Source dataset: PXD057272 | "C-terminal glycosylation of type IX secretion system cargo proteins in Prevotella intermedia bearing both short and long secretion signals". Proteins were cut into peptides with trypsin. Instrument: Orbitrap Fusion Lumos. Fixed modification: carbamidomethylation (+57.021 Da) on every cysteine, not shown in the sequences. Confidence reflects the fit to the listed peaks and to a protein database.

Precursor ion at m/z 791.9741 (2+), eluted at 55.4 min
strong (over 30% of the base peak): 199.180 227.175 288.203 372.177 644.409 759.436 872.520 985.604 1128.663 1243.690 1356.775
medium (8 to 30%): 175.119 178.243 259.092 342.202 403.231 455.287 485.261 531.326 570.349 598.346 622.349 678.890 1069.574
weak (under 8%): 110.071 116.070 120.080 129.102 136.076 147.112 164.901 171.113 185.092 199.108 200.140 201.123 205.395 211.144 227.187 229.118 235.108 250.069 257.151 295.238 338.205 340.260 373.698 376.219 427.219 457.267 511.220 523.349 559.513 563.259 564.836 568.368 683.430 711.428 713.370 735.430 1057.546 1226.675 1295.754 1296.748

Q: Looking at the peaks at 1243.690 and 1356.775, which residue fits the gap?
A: The spacing comes out at 113.085. That corresponds to leucine or isoleucine (L/I), residue mass 113.084.

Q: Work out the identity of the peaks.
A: 175.119: y1; 199.180: a2; 201.123: int(LD-CO); 227.175: b2; 229.118: int(LD); 288.203: y2; 340.260: b3; 342.202: int(ILD); 403.231: y3; 455.287: b4; 485.261: int(ELLE); 531.326: y4; 564.836: y9^2+; 622.349: y10^2+; 644.409: y5; 678.890: y11^2+; 735.430: y12^2+; 1128.663: y9; 1226.675: y10-NH3; 1243.690: y10; 1295.754: b11; 1296.748: b11 isotope; 1356.775: y11

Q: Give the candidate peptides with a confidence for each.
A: LILDELLEIKDLR 98%

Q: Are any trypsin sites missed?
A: 1: after K10.

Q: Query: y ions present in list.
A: y1, y2, y3, y4, y5, y9, y10, y11 and y12.